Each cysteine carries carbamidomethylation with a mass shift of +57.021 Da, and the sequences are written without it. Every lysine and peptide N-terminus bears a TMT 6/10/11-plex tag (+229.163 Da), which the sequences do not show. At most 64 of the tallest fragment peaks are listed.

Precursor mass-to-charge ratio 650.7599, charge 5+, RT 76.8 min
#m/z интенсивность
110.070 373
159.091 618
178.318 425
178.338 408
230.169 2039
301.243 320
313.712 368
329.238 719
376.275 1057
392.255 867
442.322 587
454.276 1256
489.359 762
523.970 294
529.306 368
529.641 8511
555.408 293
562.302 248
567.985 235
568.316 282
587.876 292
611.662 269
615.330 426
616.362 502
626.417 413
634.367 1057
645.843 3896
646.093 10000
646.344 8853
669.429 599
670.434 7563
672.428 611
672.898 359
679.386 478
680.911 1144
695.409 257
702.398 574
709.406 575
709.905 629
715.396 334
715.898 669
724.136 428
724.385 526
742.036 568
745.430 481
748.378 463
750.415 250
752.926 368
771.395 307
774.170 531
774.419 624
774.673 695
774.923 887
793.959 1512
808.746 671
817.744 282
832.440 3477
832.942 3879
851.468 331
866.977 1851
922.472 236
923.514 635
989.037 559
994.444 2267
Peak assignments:
y(1) +K 376.275
y(6)²⁺ 587.876
y(6)³⁺ 392.255
y(8)²⁺ +GE 680.911
y(8)³⁺ 454.276
y(9)²⁺ +E 745.430
y(10)²⁺ +P 793.959
y(10)³⁺ 529.641
y(11)²⁺ +D 851.468
y(11)³⁺ 567.985
y(12)³⁺ +M 611.662
b(1) +V 329.238
b(2) +L 442.322
b(3) +I 555.408
b(4) +D 670.434
b(8)²⁺ 616.362
b(9)²⁺ +W 709.406
b(10)²⁺ +M 774.923
b(11)²⁺ +D 832.440
y(4)-NH3 669.429
a(1) 301.243
internal IREY 562.302
internal EMKP 715.396
immonium W 159.091
whole tag 230.169
y(11)³⁺ isotope 568.316
b(9)²⁺ isotope 709.905
b(11)²⁺ isotope 832.942
Assignment: VLIDIREYWMDPEGEMKPGRK
Confidence: 99%
Other candidates: none close
PTMs: only the fixed ones
Theoretical neutral mass: 3248.7658 Da
Precursor mass error: -0.8 ppm
Matched intensity: 49%
Backbone bonds with an ion: 12 of 20
Measured neutral mass: 3248.763 Da
Order not shown by the fragments: I5-Y8, G14-E15, M16-R20

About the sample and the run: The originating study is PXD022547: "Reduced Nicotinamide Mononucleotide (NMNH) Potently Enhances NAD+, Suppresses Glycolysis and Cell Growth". Source species: Homo sapiens. Conditions of this sample: material: cultured cells. The peptides come from proteins digested with trypsin. Spectra were acquired by HCD fragmentation; the instrument was Orbitrap Fusion Lumos.